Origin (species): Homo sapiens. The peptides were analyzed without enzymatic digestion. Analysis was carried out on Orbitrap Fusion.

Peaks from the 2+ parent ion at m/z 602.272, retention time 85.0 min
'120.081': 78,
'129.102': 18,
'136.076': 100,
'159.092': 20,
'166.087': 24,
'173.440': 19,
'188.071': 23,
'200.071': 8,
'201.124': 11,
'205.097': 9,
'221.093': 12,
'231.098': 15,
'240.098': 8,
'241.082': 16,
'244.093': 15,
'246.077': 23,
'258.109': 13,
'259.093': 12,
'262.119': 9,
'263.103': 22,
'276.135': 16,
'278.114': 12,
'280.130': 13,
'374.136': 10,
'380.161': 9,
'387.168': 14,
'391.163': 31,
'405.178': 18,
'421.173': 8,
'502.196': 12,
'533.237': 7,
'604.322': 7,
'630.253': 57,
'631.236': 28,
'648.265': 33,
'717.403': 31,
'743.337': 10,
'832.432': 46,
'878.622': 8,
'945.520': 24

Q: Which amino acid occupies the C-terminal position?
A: Phenylalanine [F].

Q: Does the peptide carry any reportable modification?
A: No reportable modification.

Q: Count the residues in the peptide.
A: 9 residues.

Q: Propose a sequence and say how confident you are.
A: QEFQDIYNF
How sure: confident

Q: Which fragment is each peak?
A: y1 +F 166.09, y2 +N 280.13, b2 +QE 258.11, b3 +F 405.18, b4 +Q 533.24, b5 +D 648.27, y2-H2O 262.12, y2-NH3 263.10, b2-H2O 240.10, b2-NH3 241.08, b3-H2O 387.17, b5-H2O 630.25, b5-NH3 631.24, b6-H2O 743.34, int. QD 244.09, int. FQ 276.14, int. YN 278.11, int. FQD 391.16, Imm-F 120.08, Imm-Y 136.08

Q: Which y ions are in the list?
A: y1 and y2.

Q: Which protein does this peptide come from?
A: Origin recognition complex subunit 1 (ORC1, Q13415), residues 509 to 517.

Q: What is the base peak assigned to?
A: mz=136.076; ion=Imm-Y; description=the immonium ion of tyrosine